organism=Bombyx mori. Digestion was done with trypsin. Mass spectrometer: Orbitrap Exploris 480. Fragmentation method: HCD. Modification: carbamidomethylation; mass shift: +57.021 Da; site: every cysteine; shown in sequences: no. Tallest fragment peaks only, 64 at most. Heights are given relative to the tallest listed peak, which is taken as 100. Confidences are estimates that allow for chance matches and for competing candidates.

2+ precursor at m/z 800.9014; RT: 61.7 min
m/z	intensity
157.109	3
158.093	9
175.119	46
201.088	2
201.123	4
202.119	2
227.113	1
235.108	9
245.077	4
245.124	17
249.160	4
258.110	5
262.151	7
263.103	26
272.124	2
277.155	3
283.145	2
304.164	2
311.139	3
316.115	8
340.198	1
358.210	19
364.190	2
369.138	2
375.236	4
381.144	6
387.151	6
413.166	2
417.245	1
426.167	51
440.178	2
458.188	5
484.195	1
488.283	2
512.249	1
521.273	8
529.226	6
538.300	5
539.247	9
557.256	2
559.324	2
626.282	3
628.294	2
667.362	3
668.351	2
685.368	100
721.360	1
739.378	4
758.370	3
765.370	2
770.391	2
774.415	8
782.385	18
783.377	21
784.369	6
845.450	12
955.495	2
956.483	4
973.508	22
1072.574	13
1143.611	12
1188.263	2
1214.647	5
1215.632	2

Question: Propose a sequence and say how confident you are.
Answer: AADEAAVQASQAALER [secure]

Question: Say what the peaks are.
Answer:
  175.12 y1 +R
  304.16 y2 +E
  417.25 y3 +L
  488.28 y4 +A
  559.32 y5 +A
  774.42 y7 +SQ
  845.45 y8 +A
  973.51 y9 +Q
  1072.57 y10 +V
  1143.61 y11 +A
  1214.65 y12 +A
  258.11 b3 +AAD
  387.15 b4 +E
  458.19 b5 +A
  529.23 b6 +A
  628.29 b7 +V
  157.11 y1-H2O
  158.09 y1-NH3
  955.50 y9-H2O
  956.48 y9-NH3
  369.14 b4-H2O
  440.18 b5-H2O
  272.12 int. EAA
  316.12 int. ADE

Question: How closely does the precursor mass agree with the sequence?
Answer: Calculated m/z 800.8999 implies an error of +1.9 ppm.

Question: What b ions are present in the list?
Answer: b3, b4, b5, b6 and b7.

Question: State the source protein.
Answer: Centrosomin N-terminal motif 1 domain-containing protein (A0A8R2AK55), residues 553 to 568; it is shared, with other genes numbering 1.